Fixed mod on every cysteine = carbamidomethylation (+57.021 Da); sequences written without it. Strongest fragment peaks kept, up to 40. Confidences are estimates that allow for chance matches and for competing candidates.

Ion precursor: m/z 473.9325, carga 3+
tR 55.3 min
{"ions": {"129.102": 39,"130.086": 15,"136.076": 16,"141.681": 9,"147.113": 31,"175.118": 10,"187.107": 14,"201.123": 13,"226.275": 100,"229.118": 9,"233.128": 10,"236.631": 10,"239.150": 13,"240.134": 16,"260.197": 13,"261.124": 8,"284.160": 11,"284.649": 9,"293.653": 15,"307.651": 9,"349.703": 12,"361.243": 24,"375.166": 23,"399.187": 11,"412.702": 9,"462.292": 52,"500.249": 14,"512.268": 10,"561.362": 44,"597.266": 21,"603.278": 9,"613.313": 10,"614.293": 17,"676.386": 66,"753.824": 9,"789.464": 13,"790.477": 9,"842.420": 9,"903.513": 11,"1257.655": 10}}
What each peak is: y1 +K = 147.11 | y2 +L = 260.20 | y3 +T = 361.24 | y4 +T = 462.29 | y5 +V = 561.36 | y6 +D = 676.39 | y7 +L = 789.46 | y8 +N = 903.51 | y1-H2O = 129.10 | y1-NH3 = 130.09 | b2-H2O = 239.15 | b2-NH3 = 240.13 | b4-NH3 = 500.25 | b5-H2O = 613.31 | b5-NH3 = 614.29 | b5-NH3^2+ = 307.65 | internal VT = 201.12 | internal LD = 229.12 | internal PY-CO = 233.13 | internal PY = 261.12 | internal PYN = 375.17 | internal PYNLD = 603.28 | imm. Y = 136.08
Likeliest peptide: QKPYNLDVTTLK - almost certain
Precursor mass error: -0.9 ppm
Explained intensity: 63%
Bonds covered: 8 of 11
Source protein: DNA-directed RNA polymerase subunit alpha (rpoA, Q8HUH2)
Taxon: Chlamydomonas reinhardtii
Neutral mass: 1418.776 Da
Residues whose order the peaks leave open: Q1-Y4

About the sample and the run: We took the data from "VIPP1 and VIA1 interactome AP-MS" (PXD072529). The study covers Synechocystis sp. PCC 6803 and Chlamydomonas reinhardtii. Experimental condition: extract: co-immunoprecipitation eluate, in-gel trypsin digest. Proteolytic enzyme: trypsin. The experiment used HCD for fragmentation.